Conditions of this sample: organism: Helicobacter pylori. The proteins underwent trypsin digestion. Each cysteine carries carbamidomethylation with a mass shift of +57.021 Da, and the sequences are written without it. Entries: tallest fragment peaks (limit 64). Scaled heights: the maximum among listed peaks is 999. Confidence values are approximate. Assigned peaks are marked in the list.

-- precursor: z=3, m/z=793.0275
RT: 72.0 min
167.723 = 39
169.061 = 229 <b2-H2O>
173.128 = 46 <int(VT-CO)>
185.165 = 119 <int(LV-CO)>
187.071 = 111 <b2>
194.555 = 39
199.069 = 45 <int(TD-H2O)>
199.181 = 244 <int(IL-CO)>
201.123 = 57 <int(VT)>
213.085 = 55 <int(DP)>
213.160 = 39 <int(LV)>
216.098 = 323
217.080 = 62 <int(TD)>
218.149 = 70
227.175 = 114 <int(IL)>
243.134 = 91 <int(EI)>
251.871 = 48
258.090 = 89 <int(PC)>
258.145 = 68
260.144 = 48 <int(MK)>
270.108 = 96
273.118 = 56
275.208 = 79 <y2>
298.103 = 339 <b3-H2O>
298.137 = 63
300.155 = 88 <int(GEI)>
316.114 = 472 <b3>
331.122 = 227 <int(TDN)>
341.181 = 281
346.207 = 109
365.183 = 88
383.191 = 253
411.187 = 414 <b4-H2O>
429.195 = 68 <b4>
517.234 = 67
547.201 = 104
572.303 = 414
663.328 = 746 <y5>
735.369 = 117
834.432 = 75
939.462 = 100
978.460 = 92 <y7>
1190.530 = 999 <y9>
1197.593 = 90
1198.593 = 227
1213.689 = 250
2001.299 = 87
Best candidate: EGEILVTDNTDPDWEPCMKK, probability 0.90
Modifications: only the fixed ones
Elemental formula: C101H157N25O37S2
Mass error: -0.3 ppm
Backbone bonds with an ion: 7 of 19
From protein: Phosphoenolpyruvate synthase (ppsA, P56070)
Residues: 397-416
Protein's organism: Helicobacter pylori
Precursor neutral mass: 2376.061 Da
Looks chimeric with: QSGIFSEVYPEAQK (2+, m/z 791.89): 216.098: b2, 273.118: b3, 346.207: y3, 572.303: y5, 735.369: y6, 834.432: y7